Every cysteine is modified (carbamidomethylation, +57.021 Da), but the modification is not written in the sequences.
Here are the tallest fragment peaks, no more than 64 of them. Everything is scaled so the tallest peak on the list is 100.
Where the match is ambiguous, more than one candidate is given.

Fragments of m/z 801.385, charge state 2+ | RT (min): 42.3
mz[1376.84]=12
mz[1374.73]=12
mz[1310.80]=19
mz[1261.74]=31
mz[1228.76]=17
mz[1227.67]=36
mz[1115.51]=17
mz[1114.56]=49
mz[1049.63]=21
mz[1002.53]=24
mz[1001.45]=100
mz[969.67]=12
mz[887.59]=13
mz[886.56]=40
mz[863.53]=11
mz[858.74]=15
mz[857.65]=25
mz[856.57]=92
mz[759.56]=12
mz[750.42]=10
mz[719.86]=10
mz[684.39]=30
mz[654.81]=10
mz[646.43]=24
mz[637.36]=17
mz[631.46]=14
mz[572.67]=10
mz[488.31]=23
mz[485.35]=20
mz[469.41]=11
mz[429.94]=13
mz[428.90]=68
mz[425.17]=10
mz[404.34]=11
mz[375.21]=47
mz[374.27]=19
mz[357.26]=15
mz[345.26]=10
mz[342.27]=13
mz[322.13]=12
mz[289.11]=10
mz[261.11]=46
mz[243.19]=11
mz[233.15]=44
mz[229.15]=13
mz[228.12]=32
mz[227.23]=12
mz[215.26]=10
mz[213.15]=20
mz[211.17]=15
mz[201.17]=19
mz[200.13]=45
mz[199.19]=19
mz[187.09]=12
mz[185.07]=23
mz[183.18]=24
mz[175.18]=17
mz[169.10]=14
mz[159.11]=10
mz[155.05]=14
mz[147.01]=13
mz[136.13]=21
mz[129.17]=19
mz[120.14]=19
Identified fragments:
y(1)	175.18
y(2)	322.13
y(3)	469.41
y(5)	684.39
y(7)	886.56
y(8)	1001.45
y(9)	1114.56
y(10)	1227.67
y(11)	1374.73
b(2)	228.12
b(3)	375.21
b(4)	488.31
b(2)-NH3	211.17
b(3)-H2O	357.26
a(2)	200.13
immonium F	120.14
y(7)+i	887.59
y(8)+i	1002.53
y(10)+i	1228.76
Peptide candidates: {"NIM[+15.9949]LIDSDSQFFR": "99%"}
Formula: C70H108N18O23S; Share of listed intensity explained: 39%; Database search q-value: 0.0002; Protein match: Protein HflC (hflC, P57630); Protein positions: 287-299; Measured neutral mass: 1600.755 Da; Order not shown by the fragments: N1-I2, S7-D8, S9-Q10

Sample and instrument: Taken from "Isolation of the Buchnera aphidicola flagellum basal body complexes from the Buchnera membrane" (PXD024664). The sample was prepared from Buchnera aphidicola str. APS (Acyrthosiphon pisum). Proteins were proteolysed with trypsin. The instrument used was Orbitrap Fusion. MS2 resolution: low (0.5 m/z tolerance).